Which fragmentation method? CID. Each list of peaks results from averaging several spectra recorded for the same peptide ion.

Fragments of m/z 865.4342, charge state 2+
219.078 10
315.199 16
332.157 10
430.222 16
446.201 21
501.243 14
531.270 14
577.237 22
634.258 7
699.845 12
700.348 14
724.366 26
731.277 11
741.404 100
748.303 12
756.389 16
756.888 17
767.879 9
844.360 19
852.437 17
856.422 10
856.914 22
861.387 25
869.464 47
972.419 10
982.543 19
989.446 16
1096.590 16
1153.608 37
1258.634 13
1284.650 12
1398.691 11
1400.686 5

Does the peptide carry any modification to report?
No.

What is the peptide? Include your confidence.
SMINMGNIQPLTDPAK - firm, 99%

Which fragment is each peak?
741.404 y7+, 869.464 y8+, 1153.608 y11+, 861.387 b8+, 856.914 parent-NH3++, 577.237 b5+, 446.201 b4+, 844.360 b8-NH3+, 982.543 y9+, 756.888 y14++ isotope, 852.437 y8-NH3+, 989.446 b9+, 315.199 y3+, 1096.590 y10+, 756.389 y14++, 430.222 y4+, 531.270 y5+, 700.348 y13++ isotope, 699.845 y13++, 748.303 b7+, 1284.650 y12+, 731.277 b7-NH3+, 1398.691 y13+, 856.422 parent-H2O++, 332.157 b3+, 219.078 b2+, 972.419 b9-NH3+, 634.258 b6+